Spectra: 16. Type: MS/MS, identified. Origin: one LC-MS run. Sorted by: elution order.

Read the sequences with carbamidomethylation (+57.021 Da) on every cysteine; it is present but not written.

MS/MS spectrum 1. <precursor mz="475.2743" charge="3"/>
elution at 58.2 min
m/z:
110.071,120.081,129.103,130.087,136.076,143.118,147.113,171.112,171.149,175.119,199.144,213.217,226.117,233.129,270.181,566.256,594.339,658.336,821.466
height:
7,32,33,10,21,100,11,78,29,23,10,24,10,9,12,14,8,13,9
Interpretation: VAVVGLGGLGHM(ox)AVK
Conf.: probable
Calculated mass: 1422.8017 Da
Labelled peaks: 110.071 = imm. H | 129.103 = y1-H2O | 130.087 = y1-NH3 | 143.118 = a2 | 147.113 = y1 | 171.112 = b2 | 171.149 = internal VV-CO | 199.144 = internal VV | 270.181 = b3 | 594.339 = y6-CH4SO | 658.336 = y6 | 821.466 = y9-CH4SO

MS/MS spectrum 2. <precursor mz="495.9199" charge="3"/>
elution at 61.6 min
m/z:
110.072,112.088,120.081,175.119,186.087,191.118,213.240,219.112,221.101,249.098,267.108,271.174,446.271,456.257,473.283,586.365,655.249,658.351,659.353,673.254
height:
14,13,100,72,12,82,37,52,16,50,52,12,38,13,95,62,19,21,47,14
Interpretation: EHGFSDVQIGQLR
Conf.: probable
Calculated mass: 1484.7372 Da
Labelled peaks: 110.072 = imm. H | 112.088 = imm. R-NH3 | 120.081 = imm. F | 175.119 = y1 | 186.087 = internal GQ | 249.098 = b2-H2O | 267.108 = b2 | 271.174 = y2-NH3 | 456.257 = y4-NH3 | 473.283 = y4 | 586.365 = y5 | 655.249 = b6-H2O | 673.254 = b6

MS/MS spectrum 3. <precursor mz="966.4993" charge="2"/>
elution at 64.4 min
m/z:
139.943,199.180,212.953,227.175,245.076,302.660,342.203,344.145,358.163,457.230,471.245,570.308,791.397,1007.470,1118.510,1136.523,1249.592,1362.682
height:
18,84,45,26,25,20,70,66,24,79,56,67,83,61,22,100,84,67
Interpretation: IIDEVLIETDGTENKSR
Conf.: secure
Calculated mass: 1930.9848 Da
Labelled peaks: 199.180 = a2 | 227.175 = b2 | 245.076 = internal DE | 342.203 = b3 | 344.145 = internal DEV | 358.163 = internal IDE | 457.230 = internal IDEV | 471.245 = b4 | 570.308 = b5 | 791.397 = y7 | 1007.470 = y9 | 1118.510 = y10-H2O | 1136.523 = y10 | 1249.592 = y11 | 1362.682 = y12

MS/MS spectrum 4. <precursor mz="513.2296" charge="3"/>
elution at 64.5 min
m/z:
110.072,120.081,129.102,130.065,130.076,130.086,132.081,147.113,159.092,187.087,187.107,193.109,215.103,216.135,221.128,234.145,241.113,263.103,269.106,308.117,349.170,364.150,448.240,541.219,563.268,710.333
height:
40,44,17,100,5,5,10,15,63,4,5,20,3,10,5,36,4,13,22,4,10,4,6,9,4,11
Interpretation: HMGTNWTFDVDSK
Conf.: secure
Calculated mass: 1536.6667 Da
Labelled peaks: 110.072 = imm. H | 120.081 = imm. F | 129.102 = y1-H2O | 130.086 = y1-NH3 | 147.113 = y1 | 159.092 = imm. W | 187.107 = internal DV-CO | 215.103 = internal DV | 216.135 = y2-H2O | 234.145 = y2 | 241.113 = a2 | 263.103 = internal FD | 269.106 = b2 | 308.117 = b3-H2O | 349.170 = y3 | 364.150 = b6^2+ | 448.240 = y4 | 541.219 = b5 | 563.268 = y5 | 710.333 = y6

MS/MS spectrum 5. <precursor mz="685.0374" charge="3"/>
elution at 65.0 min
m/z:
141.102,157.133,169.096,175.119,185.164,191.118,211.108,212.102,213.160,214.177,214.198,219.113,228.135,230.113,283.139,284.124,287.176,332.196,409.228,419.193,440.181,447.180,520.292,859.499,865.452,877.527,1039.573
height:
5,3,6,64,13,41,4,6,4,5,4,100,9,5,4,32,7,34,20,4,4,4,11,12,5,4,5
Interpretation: FAIVQTAPADYPTIRPHR
Conf.: probable
Calculated mass: 2052.0905 Da
Labelled peaks: 141.102 = internal AP-CO | 169.096 = internal AP | 175.119 = y1 | 185.164 = internal IV-CO | 191.118 = a2 | 212.102 = internal QT-H2O | 213.160 = internal IV | 219.113 = b2 | 228.135 = internal VQ | 230.113 = internal QT | 284.124 = internal PAD | 332.196 = b3 | 409.228 = y3 | 520.292 = y8^2+ | 1039.573 = y8

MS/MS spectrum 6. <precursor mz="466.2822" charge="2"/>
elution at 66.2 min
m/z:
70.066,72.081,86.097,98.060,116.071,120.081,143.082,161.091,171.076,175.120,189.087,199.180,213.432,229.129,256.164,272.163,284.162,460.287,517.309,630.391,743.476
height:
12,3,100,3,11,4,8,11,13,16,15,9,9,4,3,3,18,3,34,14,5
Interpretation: STLLGTLAR
Conf.: secure
Calculated mass: 930.5498 Da
Labelled peaks: 86.097 = imm. L/I | 161.091 = a2 | 171.076 = b2-H2O | 175.120 = y1 | 189.087 = b2 | 229.129 = y2-NH3 | 272.163 = internal LGT | 284.162 = b3-H2O | 460.287 = y4 | 517.309 = y5 | 630.391 = y6 | 743.476 = y7

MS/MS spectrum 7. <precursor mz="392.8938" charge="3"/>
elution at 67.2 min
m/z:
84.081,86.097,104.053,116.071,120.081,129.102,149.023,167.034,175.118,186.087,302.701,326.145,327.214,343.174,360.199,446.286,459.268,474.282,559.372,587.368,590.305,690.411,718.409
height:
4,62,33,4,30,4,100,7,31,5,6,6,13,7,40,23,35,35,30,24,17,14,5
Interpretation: RGLFLMVGQR
Conf.: secure
Calculated mass: 1175.6597 Da
Labelled peaks: 86.097 = imm. L/I | 104.053 = imm. M | 120.081 = imm. F | 175.118 = y1 | 186.087 = internal GQ | 327.214 = b3 | 343.174 = y3-NH3 | 360.199 = y3 | 446.286 = a4 | 459.268 = y4 | 474.282 = b4 | 559.372 = a5 | 587.368 = b5 | 590.305 = y5 | 690.411 = a6 | 718.409 = b6

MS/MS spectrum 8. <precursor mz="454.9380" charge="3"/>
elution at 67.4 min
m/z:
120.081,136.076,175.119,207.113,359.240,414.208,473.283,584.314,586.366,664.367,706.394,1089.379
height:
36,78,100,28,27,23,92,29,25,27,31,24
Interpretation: RPGPLANALNAIR
Conf.: probable
Calculated mass: 1361.7892 Da
Labelled peaks: 175.119 = y1 | 359.240 = y3 | 473.283 = y4 | 586.366 = y5 | 706.394 = b7

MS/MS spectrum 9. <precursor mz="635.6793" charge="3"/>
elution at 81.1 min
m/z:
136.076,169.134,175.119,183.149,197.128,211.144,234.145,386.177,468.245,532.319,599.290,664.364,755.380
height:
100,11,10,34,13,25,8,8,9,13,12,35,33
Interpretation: RNDNVVGYPILPVYASK
Conf.: probable
Calculated mass: 1904.0156 Da
Labelled peaks: 136.076 = imm. Y | 169.134 = internal PV-CO | 183.149 = internal PI-CO | 197.128 = internal PV | 211.144 = internal PI | 234.145 = y2 | 386.177 = b3 | 468.245 = y4 | 599.290 = b5 | 664.364 = y6 | 755.380 = b7

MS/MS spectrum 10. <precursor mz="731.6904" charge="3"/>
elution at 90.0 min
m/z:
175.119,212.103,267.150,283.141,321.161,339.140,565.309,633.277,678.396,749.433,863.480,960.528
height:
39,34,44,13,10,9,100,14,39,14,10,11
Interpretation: FFGSGHPLSGMDPNALGAVYR
Conf.: probable
Calculated mass: 2192.0473 Da
Labelled peaks: 175.119 = y1 | 212.103 = internal PN | 267.150 = a2 | 283.141 = internal PNA | 339.140 = internal GSGH | 565.309 = y5 | 633.277 = b6 | 678.396 = y6 | 749.433 = y7 | 863.480 = y8 | 960.528 = y9

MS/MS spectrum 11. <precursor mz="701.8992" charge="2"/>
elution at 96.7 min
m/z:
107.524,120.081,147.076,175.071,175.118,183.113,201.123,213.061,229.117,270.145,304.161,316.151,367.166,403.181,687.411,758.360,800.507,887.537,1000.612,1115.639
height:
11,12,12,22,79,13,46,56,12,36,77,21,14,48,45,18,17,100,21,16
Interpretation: SSLDISLAQTVLR
Conf.: secure
Calculated mass: 1401.7827 Da
Labelled peaks: 147.076 = a2 | 175.071 = b2 | 175.118 = y1 | 183.113 = internal SL-H2O | 201.123 = internal SL | 229.117 = internal LD | 270.145 = b3-H2O | 316.151 = internal SLD | 403.181 = b4 | 687.411 = y6 | 887.537 = y8 | 1000.612 = y9 | 1115.639 = y10

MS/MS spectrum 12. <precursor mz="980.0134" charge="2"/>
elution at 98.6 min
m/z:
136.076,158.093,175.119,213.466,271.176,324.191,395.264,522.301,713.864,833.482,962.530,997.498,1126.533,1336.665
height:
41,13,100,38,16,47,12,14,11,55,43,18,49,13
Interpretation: (pyro)-QLVVSSERDEPITAYLR
Conf.: probable
Calculated mass: 1958.0109 Da
Labelled peaks: 136.076 = imm. Y | 158.093 = y1-NH3 | 175.119 = y1 | 271.176 = y2-NH3 | 324.191 = b3 | 522.301 = y4 | 833.482 = y7 | 962.530 = y8 | 997.498 = b9 | 1126.533 = b10 | 1336.665 = b12

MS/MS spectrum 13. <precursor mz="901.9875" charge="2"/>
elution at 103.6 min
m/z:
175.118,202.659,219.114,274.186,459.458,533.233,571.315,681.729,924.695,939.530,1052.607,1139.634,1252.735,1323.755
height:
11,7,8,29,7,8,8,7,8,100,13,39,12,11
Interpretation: SGSTFALSLPTGLPAEVR
Conf.: probable
Calculated mass: 1801.9574 Da
Labelled peaks: 175.118 = y1 | 219.114 = internal FA | 274.186 = y2 | 533.233 = b6-H2O | 571.315 = y5 | 939.530 = y9 | 1052.607 = y10 | 1139.634 = y11 | 1252.735 = y12 | 1323.755 = y13

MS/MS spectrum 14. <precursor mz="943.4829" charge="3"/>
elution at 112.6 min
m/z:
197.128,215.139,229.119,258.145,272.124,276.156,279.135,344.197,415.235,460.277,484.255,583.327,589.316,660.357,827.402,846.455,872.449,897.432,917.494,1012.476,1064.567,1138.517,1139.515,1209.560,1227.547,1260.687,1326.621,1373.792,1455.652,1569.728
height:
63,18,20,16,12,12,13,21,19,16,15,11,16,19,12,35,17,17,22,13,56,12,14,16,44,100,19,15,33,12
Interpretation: AGTTVSHTAADGSAVELPVFASVAEAIEK
Conf.: probable
Calculated mass: 2827.4240 Da
Labelled peaks: 197.128 = internal PV | 229.119 = internal VE | 258.145 = y2-H2O | 272.124 = internal AEA | 276.156 = y2 | 344.197 = internal PVF | 415.235 = internal PVFA | 460.277 = y4 | 589.316 = y5 | 660.357 = y6 | 846.455 = y8 | 897.432 = b10 | 917.494 = y9 | 1012.476 = b11 | 1064.567 = y10 | 1138.517 = b13-H2O | 1139.515 = b13-H2O isotope | 1209.560 = b14-H2O | 1227.547 = b14 | 1260.687 = y12 | 1326.621 = b15 | 1373.792 = y13 | 1455.652 = b16

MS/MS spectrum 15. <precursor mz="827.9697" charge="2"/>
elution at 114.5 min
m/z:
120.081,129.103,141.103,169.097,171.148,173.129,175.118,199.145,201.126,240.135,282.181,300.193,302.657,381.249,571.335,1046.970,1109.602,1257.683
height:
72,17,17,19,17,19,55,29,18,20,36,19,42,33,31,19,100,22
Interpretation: VVTVFPAQLEPWIR
Conf.: probable
Calculated mass: 1653.9243 Da
Labelled peaks: 120.081 = imm. F | 141.103 = internal PA-CO | 169.097 = internal PA | 171.148 = a2 | 175.118 = y1 | 199.145 = b2 | 282.181 = b3-H2O | 300.193 = b3 | 381.249 = b4-H2O | 571.335 = y4 | 1109.602 = y9

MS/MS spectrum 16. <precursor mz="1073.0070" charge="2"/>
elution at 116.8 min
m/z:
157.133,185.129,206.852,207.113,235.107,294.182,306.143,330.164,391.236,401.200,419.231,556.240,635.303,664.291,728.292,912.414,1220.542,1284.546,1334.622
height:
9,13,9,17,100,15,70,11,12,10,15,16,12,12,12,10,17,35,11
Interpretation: YAALTDILGAEDALGDM(ox)DFK
Conf.: probable
Calculated mass: 2143.9984 Da
Labelled peaks: 157.133 = internal AL-CO | 185.129 = internal AL | 207.113 = a2 | 235.107 = b2 | 294.182 = y2 | 306.143 = b3 | 330.164 = internal LTD | 391.236 = a4 | 419.231 = b4 | 556.240 = y4 | 635.303 = b6 | 664.291 = y6-CH4SO | 728.292 = y6 | 912.414 = y8 | 1220.542 = y12-CH4SO | 1284.546 = y12

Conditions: Biological source: Microbacterium sp. LEw-1055. Proteins separated by SDS-PAGE, bands sliced and digested with trypsin; peptides analysed by nanoLC-MS/MS on a Q Exactive HF with a 180-min gradient. Digestion protease: trypsin. MS instrument: Q Exactive HF.